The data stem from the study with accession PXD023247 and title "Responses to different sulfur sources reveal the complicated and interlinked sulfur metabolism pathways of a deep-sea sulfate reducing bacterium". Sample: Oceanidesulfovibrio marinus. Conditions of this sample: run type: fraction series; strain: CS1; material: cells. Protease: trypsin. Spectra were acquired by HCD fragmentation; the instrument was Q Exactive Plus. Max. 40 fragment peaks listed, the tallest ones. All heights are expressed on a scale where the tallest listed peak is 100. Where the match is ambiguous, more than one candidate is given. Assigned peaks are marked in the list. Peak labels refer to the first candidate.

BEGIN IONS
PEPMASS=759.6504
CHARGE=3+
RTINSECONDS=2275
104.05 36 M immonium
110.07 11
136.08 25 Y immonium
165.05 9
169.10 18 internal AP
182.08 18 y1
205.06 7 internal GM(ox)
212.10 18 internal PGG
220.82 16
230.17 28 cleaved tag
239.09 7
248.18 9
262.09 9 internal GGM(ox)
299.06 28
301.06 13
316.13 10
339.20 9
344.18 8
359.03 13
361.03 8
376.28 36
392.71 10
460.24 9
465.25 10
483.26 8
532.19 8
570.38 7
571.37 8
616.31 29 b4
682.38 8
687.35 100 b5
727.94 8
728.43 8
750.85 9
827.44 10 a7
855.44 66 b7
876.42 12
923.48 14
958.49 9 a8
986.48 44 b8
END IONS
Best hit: (tmt)-EEGAAPAMPGGM(ox)GGMGGM(ox)GGMY - 15% / (tmt)-EEGAAPAMPGGM(ox)GGM(ox)GGMGGMY - 10% / (tmt)-EEGAAPAMPGGMGGM(ox)GGM(ox)GGMY - 10% / (tmt)-EEGAAPAMPGGM(ox)GGMGGMGGM(ox)Y - 5%
The peaks do not settle the modification site.
Neutral mass: 2275.929 Da